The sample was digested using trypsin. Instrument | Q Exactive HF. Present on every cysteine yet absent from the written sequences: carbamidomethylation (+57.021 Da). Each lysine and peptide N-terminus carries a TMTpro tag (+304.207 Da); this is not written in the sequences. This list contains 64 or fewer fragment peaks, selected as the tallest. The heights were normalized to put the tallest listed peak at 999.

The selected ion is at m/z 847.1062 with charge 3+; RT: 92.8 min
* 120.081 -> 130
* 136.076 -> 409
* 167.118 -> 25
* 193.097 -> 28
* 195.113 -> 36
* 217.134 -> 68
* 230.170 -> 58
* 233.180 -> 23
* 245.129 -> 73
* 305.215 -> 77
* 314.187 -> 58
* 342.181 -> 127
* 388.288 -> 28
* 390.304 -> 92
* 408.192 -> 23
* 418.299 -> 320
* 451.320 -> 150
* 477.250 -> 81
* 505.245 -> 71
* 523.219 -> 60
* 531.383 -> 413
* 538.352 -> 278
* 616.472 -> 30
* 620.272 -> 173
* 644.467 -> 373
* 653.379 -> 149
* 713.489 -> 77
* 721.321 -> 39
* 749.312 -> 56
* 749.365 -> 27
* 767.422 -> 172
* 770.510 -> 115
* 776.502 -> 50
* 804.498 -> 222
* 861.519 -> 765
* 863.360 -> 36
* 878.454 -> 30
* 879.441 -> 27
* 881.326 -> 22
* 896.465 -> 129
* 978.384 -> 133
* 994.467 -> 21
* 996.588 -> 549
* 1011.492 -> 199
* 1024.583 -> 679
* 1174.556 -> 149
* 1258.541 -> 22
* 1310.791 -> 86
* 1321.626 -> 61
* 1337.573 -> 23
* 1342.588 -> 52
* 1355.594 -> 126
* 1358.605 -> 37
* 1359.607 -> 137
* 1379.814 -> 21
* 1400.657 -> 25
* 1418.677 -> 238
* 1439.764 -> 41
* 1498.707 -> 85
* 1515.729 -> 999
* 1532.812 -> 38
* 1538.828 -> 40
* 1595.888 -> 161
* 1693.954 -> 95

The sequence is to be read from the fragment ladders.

The neutral mass is 2538.297 Da for the 3+ precursor at m/z 847.1062.

With water plus a proton (19.018) as the starting point, the y ladder from the C-terminus reads:
y1 451.320: +432.302 = K(+304.21)
y2 538.352: +87.032 = S
y3 653.379: +115.027 = D
y4 767.422: +114.043 = N
y5 896.465: +129.043 = E
y6 1011.492: +115.027 = D
y7 1174.556: +163.064 = Y
y8 1321.626: +147.070 = F
y9 1418.677: +97.051 = P
y10 1515.729: +97.052 = P
Gap between the last y ion and the whole peptide (MH+): 1023.58 = a stretch of undetermined residues

The b-ion series, read from the N-terminus, with a start of 1.007 (one proton):
b1 418.299: +417.292 = L/I with the terminal +304.21
b2 531.383: +113.084 = L/I
b3 644.467: +113.084 = L/I
b4 804.498: +160.031 = C(+57.02)
b5 861.519: +57.021 = G
b6 1024.583: +163.064 = Y

Spectrum assigned to ILLCGYPPFYDENDSK (calc. 2538.296 Da). These steps cannot tell L from I.

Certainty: almost certain
Peak labels: 120.081 -> imm. F; 136.076 -> imm. Y; 167.118 -> internal PP-CO; 195.113 -> internal PP; 217.134 -> internal PF-CO; 245.129 -> internal PF; 305.215 -> whole tag; 342.181 -> internal PPF; 390.304 -> a(1); 408.192 -> internal PFY; 418.299 -> b(1); 451.320 -> y(1); 505.245 -> internal YPPF; 523.219 -> internal PFYD; 531.383 -> b(2); 538.352 -> y(2); 616.472 -> a(3); 620.272 -> internal PPFYD; 644.467 -> b(3); 653.379 -> y(3); 749.312 -> internal PPFYDE; 749.365 -> y(10)-H2O++; 767.422 -> y(4); 776.502 -> a(4); 804.498 -> b(4); 861.519 -> b(5); 878.454 -> y(5)-H2O; 879.441 -> y(5)-NH3; 896.465 -> y(5); 994.467 -> y(6)-NH3; 996.588 -> a(6); 1011.492 -> y(6); 1024.583 -> b(6); 1174.556 -> y(7); 1321.626 -> y(8); 1400.657 -> y(9)-H2O; 1418.677 -> y(9); 1498.707 -> y(10)-NH3; 1515.729 -> y(10)